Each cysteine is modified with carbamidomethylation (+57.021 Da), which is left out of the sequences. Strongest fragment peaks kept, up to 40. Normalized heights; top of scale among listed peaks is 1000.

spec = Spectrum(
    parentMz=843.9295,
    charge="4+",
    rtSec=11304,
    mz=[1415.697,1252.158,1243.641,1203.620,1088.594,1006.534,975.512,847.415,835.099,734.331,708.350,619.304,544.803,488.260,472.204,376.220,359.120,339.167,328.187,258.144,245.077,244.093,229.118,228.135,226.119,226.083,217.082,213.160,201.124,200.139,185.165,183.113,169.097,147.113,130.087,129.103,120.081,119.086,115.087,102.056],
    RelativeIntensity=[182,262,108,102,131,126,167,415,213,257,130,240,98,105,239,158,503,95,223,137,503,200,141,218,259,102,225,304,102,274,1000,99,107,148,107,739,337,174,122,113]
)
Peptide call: VLDENLADPQAEDRPLVFFDLKIDNETQK
Match confidence: high, 90%
Calculated monoisotopic mass: 3371.6885 Da; Intensity explained: 86%; Source protein: Protein PML (PML, P29590); Location: 595-623; Protein's organism: Homo sapiens; Precursor neutral mass: 3371.689 Da; Residues whose order the peaks leave open: V1-L2, E4-D8, P9-F19, N25-E26, T27-Q28
Annotated peaks: {"147.11": "y1", "376.22": "y3", "619.30": "y5", "734.33": "y6", "847.42": "y7", "975.51": "y8", "488.26": "y8^2", "1088.59": "y9", "544.80": "y9^2", "1203.62": "y10", "835.10": "y21^3", "213.16": "b2", "328.19": "b3", "129.10": "y1-H2O", "130.09": "y1-NH3", "258.14": "y2-NH3", "1243.64": "y21-NH3^2", "185.17": "a2", "200.14": "internal NL-CO", "201.12": "internal LD-CO", "217.08": "internal DE-CO", "226.08": "internal EN-H2O", "226.12": "internal PQ", "228.14": "internal NL", "229.12": "internal LD", "244.09": "internal EN", "245.08": "internal DE", "359.12": "internal DEN", "472.20": "internal LDEN", "102.06": "imm(E)", "120.08": "imm(F)"}

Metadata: Organism(s): Homo sapiens. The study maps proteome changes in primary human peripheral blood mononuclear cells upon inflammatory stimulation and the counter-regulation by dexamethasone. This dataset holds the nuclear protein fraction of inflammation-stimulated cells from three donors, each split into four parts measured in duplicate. Conditions of this sample: material: peripheral blood mononuclear cells; treatment: inflammatory stimulation; extract: nuclear proteins; method: Q Exactive LC-MS/MS. Proteins were subjected to digestion with trypsin. Acquired with HCD fragmentation.